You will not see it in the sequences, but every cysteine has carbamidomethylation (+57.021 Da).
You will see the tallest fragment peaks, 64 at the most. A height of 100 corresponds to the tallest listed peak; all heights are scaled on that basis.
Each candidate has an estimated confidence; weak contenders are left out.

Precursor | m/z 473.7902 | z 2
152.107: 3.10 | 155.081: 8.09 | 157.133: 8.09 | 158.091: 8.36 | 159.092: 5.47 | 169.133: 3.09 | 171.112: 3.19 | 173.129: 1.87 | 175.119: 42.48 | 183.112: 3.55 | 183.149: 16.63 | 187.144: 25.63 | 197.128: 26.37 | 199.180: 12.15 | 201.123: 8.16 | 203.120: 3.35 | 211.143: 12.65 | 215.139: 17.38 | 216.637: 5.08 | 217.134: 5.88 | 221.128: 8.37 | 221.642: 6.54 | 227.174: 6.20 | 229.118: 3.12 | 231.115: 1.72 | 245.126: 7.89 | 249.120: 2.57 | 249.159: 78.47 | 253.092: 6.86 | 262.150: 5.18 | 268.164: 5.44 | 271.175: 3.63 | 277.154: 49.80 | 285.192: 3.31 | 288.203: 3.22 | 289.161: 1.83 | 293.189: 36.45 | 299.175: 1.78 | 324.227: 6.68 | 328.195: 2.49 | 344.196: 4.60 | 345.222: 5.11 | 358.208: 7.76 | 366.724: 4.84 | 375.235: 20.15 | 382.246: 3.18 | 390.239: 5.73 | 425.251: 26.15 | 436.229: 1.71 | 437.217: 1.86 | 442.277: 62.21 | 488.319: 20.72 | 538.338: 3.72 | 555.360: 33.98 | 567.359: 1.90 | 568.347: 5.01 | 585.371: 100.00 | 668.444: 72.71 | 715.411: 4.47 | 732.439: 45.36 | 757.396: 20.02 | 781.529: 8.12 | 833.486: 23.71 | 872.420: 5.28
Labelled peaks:
175.119: y1
262.150: y2
375.235: y3
488.319: y4
585.371: y5
293.189: y5++
732.439: y6
366.724: y6++
833.486: y7
215.139: b2
158.091: y1-NH3
245.126: y2-NH3
358.208: y3-NH3
567.359: y5-H2O
568.347: y5-NH3
715.411: y6-NH3
197.128: b2-H2O
344.196: b3-H2O
187.144: a2
173.129: int(LS-CO)
183.112: int(LS-H2O)
183.149: int(PI-CO)
199.180: int(IL-CO)
201.123: int(LS)
211.143: int(PI)
227.174: int(IL)
324.227: int(PIL)
Proposed sequence: ITFPILSR
Probability correct: 0.99
Monoisotopic mass: 945.5648 Da
Mass error: +1.2 ppm
Species: Ruegeria pomeroyi
Precursor neutral mass: 945.566 Da
Probable co-eluting peptide: YLIIPGIR/2 at m/z 472.80, with b2 277.154, y2 288.203, y3 345.222, b3 390.239, y4 442.277, y5 555.360, y6 668.444, y7 781.529

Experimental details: The study's record names Alteromonas macleodii and Ruegeria pomeroyi DSS-3. Two copiotrophic marine bacteria, Ruegeria pomeroyi DSS-3 and Alteromonas macleodii MIT1002, were grown in batch culture on glucose, acetate, or both at equal carbon equivalents. Growth, uptake, respiration and gene and protein expression were followed through the growth cycle to understand determinants of bacterial growth and carbon use efficiency. Proteomes of biological triplicates were measured by label-free LC-MS/MS. Sample details: strain: DSS-3; material: cells; medium: glucose + acetate. Proteolysis was carried out with trypsin. Spectrometer: Orbitrap Fusion.